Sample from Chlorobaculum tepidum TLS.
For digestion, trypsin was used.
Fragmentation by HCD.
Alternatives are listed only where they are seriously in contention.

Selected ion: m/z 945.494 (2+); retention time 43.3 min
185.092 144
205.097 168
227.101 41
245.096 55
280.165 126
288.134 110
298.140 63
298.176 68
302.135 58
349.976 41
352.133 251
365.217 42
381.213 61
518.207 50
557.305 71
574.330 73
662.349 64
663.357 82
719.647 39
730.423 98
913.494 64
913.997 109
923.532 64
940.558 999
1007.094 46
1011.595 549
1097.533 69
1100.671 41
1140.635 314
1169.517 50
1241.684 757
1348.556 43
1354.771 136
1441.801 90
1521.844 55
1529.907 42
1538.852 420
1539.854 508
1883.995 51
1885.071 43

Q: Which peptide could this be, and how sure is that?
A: {"FGM[+15.9949]PSITEAPLGVNATLR": "99%"}

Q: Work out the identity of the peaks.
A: 185.092: internal PS, 205.097: b(2), 245.096: internal M[+15.9949]P, 280.165: internal PSI-H2O, 288.134: b(3)-CH4SO, 298.140: internal EAP, 298.176: internal PSI, 302.135: internal TEA, 352.133: b(3), 518.207: b(5)-H2O, 557.305: y(5)-NH3, 574.330: y(5), 730.423: y(7), 913.494: precursor-CH4SO^2+, 913.997: precursor-CH4SO^2+ M+1, 923.532: y(9)-NH3, 940.558: y(9), 1011.595: y(10), 1140.635: y(11), 1241.684: y(12), 1354.771: y(13), 1441.801: y(14), 1538.852: y(15), 1539.854: y(15) M+1

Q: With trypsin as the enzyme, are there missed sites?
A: None were missed.

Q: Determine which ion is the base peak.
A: For m/z 940.558, the assignment is y(9): the last 9 residues (PLGVNATLR), charge 1+.